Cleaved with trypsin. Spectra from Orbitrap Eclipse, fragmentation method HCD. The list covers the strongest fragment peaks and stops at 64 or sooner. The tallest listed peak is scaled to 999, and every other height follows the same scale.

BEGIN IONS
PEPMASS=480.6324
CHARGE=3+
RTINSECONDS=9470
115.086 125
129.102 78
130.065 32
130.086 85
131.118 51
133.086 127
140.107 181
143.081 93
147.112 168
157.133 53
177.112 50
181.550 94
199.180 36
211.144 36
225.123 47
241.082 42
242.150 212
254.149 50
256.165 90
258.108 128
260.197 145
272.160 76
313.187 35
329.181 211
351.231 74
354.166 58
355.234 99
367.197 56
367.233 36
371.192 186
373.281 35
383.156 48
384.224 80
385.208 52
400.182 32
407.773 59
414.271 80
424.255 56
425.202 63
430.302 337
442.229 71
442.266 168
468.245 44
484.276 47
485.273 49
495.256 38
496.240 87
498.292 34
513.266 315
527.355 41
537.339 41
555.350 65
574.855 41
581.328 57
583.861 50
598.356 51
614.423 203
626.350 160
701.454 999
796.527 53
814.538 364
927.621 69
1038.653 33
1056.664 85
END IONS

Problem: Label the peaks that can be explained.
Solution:
y1 +K: 147.112
y2 +I: 260.197
y3 +L: 373.281
y4 +G: 430.302
y5 +K[Propionyl]: 614.423
y6 +S: 701.454
y6^2+: 351.231
y7 +L: 814.538
y7^2+: 407.773
y8 +L: 927.621
y9 +E: 1056.664
b2 +AA: 143.081
b3 +L: 256.165
b4 +Q: 384.224
b5 +E: 513.266
b6 +L: 626.350
y1-18: 129.102
y1-17: 130.086
y7-18: 796.527
y9-18: 1038.653
y10-18^2+: 583.861
b4-17: 367.197
b5-18: 495.256
b5-17: 496.240
a2: 115.086
a5: 485.273
a6: 598.356
int LQ: 242.150
int SK[Propionyl]-18: 254.149
int QE: 258.108
int SK[Propionyl]: 272.160
int ALQ: 313.187
int SK[Propionyl]G: 329.181
int K[Propionyl]GL: 355.234
int LQE: 371.192
int ALQE: 442.229
int LSK[Propionyl]G: 442.266
int LQEL: 484.276

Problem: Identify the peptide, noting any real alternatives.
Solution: AALQELLSK[Propionyl]GLIK
Assignment confidence: 0.90
Also possible: none close

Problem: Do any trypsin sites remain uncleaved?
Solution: No missed sites.

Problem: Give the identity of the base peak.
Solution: The ion y6 accounts for m/z 701.454: the last 6 residues (SKGLIK), charge 1+.

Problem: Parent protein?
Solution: Small ribosomal subunit protein eS25 (RPS25, P62851, Homo sapiens), residues 86 to 98.

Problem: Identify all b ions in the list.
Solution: b2, b3, b4, b5 and b6.